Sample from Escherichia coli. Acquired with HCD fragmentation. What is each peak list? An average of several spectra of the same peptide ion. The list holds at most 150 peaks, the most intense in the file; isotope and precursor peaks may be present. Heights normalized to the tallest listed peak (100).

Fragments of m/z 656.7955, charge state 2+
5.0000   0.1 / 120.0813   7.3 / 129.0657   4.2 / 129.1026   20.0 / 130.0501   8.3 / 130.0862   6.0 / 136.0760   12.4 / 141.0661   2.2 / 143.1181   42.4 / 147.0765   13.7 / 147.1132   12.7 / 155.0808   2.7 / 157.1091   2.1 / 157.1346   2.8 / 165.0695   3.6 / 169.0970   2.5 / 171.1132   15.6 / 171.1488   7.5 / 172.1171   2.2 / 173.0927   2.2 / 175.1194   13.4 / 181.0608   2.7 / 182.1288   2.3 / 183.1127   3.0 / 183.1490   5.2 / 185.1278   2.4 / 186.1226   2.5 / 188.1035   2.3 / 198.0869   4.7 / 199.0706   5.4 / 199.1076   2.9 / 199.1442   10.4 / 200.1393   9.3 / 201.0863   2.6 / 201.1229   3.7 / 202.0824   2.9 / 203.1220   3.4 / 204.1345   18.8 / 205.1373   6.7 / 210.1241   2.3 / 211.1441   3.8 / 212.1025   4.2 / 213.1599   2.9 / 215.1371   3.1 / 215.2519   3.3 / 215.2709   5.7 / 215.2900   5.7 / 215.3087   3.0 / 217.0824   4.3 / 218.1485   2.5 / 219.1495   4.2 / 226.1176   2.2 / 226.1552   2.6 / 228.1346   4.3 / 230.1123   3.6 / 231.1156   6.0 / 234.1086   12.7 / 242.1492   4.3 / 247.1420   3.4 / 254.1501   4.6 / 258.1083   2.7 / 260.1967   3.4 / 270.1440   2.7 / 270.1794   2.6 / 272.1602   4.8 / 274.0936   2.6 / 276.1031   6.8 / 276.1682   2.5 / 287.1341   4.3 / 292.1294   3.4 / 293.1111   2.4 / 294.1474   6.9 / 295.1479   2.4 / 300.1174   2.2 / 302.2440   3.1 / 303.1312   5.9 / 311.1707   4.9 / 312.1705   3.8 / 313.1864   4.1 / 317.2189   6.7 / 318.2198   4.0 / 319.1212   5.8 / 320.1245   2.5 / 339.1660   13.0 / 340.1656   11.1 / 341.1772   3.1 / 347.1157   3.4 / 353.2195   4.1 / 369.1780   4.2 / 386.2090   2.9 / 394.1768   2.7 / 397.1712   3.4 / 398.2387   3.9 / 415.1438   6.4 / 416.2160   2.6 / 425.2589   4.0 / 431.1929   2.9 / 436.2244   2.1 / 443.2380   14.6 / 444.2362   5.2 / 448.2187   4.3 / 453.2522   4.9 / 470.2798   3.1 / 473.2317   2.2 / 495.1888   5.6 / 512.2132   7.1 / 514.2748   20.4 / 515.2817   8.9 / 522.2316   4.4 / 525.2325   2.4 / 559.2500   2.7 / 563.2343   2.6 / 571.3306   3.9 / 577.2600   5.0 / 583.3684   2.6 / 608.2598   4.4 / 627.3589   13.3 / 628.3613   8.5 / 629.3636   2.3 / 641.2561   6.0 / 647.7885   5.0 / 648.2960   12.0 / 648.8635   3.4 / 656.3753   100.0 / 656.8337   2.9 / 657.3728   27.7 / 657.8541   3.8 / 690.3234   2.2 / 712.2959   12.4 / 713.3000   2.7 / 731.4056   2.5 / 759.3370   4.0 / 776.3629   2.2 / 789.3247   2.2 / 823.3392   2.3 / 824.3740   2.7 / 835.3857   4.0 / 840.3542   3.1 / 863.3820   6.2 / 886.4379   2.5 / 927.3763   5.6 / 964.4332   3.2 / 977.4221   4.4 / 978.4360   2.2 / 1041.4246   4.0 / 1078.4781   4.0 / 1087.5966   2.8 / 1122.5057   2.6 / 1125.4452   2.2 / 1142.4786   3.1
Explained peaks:
m/z 147.1132: y1 +K
m/z 294.1474: y2 +M(ox)
m/z 512.2132: y3 +W(diox)
m/z 641.2561: y4 +E
m/z 712.2959: y5 +A
m/z 840.3542: y6 +Q
m/z 927.3763: y7 +S
m/z 1041.4246: y8 +N
m/z 1142.4786: y9 +T
m/z 171.1132: b2 +GI
m/z 272.1602: b3 +T
m/z 386.2090: b4 +N
m/z 473.2317: b5 +S
m/z 129.1026: y1-18
m/z 130.0862: y1-17
m/z 448.2187: y3-64
m/z 495.1888: y3-17
m/z 577.2600: y4-64
m/z 776.3629: y6-64
m/z 823.3392: y6-17
m/z 863.3820: y7-64
m/z 977.4221: y8-64
m/z 1078.4781: y9-64
m/z 1125.4452: y9-17
m/z 563.2343: y9-17(2+)
m/z 254.1501: b3-18
m/z 369.1780: b4-17
m/z 143.1181: a2
m/z 647.7885: precursor-18(2+)
m/z 648.2960: precursor-17(2+)
m/z 287.1341: internal SQA
m/z 303.1312: internal TNS
m/z 416.2160: internal ITNS
m/z 431.1929: internal TNSQ
m/z 172.1171: b2 iso1
m/z 295.1479: y2 iso1
m/z 713.3000: y5 iso1
m/z 978.4360: y8-64 iso1
Matches:
1. GITNSQAEW(diox)M(ox)K (confidence 0.99)
PTMs: dioxidation on W9 and oxidation on M10
Elemental formula: C54H85N15O21S
Matched intensity: 27%
Source protein: Flagellar hook-associated protein 3 (flgL, P29744)
Organism: Escherichia coli
Residues the ladder does not order: G1-I2